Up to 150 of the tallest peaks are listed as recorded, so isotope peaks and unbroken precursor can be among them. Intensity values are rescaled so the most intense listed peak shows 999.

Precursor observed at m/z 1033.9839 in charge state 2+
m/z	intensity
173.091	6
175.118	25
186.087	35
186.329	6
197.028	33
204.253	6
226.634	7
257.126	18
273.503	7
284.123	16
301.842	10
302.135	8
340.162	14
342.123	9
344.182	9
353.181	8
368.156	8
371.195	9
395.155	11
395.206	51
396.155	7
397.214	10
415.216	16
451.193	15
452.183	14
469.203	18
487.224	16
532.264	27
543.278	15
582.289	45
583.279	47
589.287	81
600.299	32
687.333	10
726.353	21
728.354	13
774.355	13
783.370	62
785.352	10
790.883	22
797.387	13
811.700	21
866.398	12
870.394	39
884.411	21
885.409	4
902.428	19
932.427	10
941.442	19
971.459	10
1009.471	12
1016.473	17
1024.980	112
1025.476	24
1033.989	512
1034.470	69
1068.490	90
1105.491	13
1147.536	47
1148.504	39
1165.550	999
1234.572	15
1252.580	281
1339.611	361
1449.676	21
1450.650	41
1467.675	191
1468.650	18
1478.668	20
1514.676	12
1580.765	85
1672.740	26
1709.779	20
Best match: GQATELQSSPPTSGHGHGYR
ID confidence: 0.99
Monoisotopic mass: 2065.9566 Da
Mass error: -1.6 ppm
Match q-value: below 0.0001
From protein: Attractin/MKLN-like beta-propeller domain-containing protein (SMACR_08932, A0A8S8ZS68)
Observed mass: 2065.953 Da
Specificity: one end was not made by the enzyme
Residues the ladder does not order: G1-Q2, G18-Y19
Annotation: {"1165.550": "y11", "1033.989": "parent 2+", "1339.611": "y13", "1252.580": "y12", "1467.675": "y14", "1024.980": "parent-H2O 2+", "1068.490": "y10", "1580.765": "y15", "589.287": "y5", "783.370": "y7", "395.206": "y3", "1147.536": "y11-H2O", "583.279": "y11 2+", "582.289": "b6-H2O", "1450.650": "y14-NH3", "870.394": "y8", "1148.504": "y11-NH3", "186.087": "b2", "600.299": "b6", "532.264": "y4", "1672.740": "b17", "175.118": "y1", "1025.476": "parent-H2O 2+ iso1", "790.883": "y15 2+", "1449.676": "y14-H2O", "884.411": "b9-H2O", "726.353": "y6", "1478.668": "b15", "1709.779": "y16", "941.442": "y18 2+", "902.428": "b9", "257.126": "b3", "469.203": "b5-H2O", "415.216": "internal-ATEL", "487.224": "b5", "284.123": "internal-ATE-H2O", "1234.572": "y12-H2O", "340.162": "b4-H2O", "797.387": "b8-H2O", "728.354": "b7", "971.459": "y9", "932.427": "y18-H2O 2+", "344.182": "internal-TEL", "371.195": "internal-ELQ", "302.135": "internal-ATE", "353.181": "internal-ELQ-H2O", "173.091": "internal-AT", "885.409": "b9-H2O iso1"}

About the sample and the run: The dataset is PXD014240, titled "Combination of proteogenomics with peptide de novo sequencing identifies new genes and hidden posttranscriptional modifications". Organism: Sordaria macrospora. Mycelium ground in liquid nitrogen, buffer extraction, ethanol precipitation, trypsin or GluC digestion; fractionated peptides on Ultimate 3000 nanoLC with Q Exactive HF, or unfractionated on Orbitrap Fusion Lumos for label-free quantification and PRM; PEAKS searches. Recorded for this sample: strain: R19027 (wild type); genotype: wild type; genome: PRJNA391581; material: mycelium; time: 7 days; medium: BMM liquid medium; method: trypsin digestion, pH 8. Proteolysis was carried out with trypsin.